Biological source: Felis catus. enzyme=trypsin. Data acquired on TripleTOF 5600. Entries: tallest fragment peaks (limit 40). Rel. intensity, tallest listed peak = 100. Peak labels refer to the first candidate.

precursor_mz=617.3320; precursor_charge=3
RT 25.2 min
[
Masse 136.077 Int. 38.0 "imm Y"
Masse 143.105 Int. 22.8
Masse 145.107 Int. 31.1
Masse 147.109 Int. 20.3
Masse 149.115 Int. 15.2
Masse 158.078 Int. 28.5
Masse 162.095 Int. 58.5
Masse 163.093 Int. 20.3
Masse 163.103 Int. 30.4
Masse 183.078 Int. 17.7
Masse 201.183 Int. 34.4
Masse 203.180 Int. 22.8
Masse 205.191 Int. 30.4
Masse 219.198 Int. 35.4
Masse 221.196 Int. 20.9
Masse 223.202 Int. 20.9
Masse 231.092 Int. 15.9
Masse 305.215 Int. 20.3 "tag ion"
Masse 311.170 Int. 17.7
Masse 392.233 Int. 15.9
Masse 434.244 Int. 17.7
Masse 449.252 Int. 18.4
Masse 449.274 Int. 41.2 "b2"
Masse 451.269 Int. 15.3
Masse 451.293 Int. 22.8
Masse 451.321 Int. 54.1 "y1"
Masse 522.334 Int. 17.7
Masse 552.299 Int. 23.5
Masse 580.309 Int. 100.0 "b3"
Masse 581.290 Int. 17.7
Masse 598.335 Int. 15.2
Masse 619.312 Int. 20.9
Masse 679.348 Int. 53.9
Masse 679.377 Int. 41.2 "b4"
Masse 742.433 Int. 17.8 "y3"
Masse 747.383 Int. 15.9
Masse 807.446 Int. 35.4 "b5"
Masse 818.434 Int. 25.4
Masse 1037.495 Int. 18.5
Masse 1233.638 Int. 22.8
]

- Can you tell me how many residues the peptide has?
  It has 11 residues.

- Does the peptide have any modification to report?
  Yes, it bears an iTRAQ 8-plex tag on the N-terminus and an iTRAQ 8-plex tag on K11.

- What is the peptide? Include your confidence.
  (+304.21)-SGMVQTEAQYK(+304.21)
Conf.: near certain, 99%
Other possibilities: none in contention